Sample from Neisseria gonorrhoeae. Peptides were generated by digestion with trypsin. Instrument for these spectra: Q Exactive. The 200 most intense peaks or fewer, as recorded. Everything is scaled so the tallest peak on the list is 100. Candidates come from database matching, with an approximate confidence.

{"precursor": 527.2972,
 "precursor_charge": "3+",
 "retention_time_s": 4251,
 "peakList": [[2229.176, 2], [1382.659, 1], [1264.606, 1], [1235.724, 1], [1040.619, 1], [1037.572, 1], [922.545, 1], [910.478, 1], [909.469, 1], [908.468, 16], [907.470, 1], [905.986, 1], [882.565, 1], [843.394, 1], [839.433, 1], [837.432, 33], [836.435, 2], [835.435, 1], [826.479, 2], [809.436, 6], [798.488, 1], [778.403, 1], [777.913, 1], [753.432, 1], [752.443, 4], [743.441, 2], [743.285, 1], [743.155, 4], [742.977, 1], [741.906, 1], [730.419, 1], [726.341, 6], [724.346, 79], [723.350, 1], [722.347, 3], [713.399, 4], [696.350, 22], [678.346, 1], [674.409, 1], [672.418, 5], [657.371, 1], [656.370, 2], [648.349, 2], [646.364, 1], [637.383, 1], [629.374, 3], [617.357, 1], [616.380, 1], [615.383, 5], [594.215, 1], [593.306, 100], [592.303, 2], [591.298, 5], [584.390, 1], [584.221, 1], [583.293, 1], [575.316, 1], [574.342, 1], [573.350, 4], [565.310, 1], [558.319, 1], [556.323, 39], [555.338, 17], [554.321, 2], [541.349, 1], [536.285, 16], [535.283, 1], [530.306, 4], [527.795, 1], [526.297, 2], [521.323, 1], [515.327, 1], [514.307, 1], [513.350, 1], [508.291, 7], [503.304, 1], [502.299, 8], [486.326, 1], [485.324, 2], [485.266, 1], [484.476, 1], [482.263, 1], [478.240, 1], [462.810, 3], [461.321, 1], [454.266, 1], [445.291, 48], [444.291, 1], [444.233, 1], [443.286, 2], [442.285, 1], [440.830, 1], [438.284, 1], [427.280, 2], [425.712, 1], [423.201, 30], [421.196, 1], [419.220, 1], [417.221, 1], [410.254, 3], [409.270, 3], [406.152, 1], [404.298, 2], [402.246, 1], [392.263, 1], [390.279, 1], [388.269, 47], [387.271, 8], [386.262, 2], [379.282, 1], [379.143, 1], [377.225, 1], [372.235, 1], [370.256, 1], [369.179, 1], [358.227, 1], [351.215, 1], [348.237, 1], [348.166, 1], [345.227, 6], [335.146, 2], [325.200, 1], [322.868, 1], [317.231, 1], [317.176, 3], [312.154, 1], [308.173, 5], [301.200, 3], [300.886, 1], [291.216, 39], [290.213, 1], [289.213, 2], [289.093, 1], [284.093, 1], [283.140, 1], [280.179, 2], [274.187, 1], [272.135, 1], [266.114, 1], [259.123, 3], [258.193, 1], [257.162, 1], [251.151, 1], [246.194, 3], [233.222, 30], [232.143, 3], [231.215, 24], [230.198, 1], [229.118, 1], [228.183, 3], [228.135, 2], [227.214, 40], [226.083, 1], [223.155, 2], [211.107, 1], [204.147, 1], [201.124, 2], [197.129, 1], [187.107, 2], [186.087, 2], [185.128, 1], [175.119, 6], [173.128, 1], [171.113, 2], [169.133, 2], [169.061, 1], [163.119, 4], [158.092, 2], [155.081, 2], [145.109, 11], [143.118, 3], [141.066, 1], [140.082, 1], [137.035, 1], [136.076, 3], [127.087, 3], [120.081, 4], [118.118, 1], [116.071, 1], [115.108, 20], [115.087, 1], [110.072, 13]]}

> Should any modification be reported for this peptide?
Yes. Modification list: an iTRAQ 4-plex tag on the N-terminus and an iTRAQ 4-plex tag on K12.

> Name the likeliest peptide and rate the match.
(+144.10)-YDLGMLAVQGPK(+144.10) 0.99

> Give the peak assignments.
tag reporter 115.108
int GP-CO 127.087
immonium Y 136.076
int LG-CO 143.118
whole tag 145.109
int GP 155.081
int QG-CO 158.092
int LG 171.113
int LA 185.128
int QG 186.087
int DL-CO 201.124
int VQ 228.135
int DL 229.118
y1-NH3 274.187
a1 280.179
int QGP 283.140
y1 291.216
b1 308.173
y2-H2O 370.256
y6++ 372.235
y2 388.269
b2 423.201
y3-H2O 427.280
y3 445.291
a3 508.291
b3 536.285
y4-H2O 555.338
y4-NH3 556.323
a4 565.310
y4 573.350
b4 593.306
y5 672.418
a5 696.350
b5 724.346
a6 809.436
b6 837.432
b7 908.468
b7 M+1 909.469
Further peaks fit a co-eluting peptide: (+144.10)-SLPVDGLHIDLVR/3 at m/z 526.64, with y1 175.119, b2 345.227, y3 387.271, y4 502.299, b4 541.349, y5 615.383, b5 656.370, b6 713.399, y6 752.443, b7 826.479, y8 922.545, y9 1037.572